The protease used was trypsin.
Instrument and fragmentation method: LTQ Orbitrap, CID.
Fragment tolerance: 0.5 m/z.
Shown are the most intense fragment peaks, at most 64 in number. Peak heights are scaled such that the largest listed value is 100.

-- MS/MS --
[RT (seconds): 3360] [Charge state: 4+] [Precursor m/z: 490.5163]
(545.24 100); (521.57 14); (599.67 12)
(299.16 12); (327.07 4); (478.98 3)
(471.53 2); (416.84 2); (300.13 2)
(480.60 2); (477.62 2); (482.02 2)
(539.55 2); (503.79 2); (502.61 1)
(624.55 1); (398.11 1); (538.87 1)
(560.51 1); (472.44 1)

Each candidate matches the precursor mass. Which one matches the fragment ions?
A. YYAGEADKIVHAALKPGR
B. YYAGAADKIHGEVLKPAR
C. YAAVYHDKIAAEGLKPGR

B.

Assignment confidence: 99%
Peak assignments: 416.84: y(11)^3, 521.57: y(15)^3, 545.24: y(16)^3 +A, 599.67: y(17)^3 +Y, 327.07: b(2) +YY, 299.16: a(2) or b(6)^2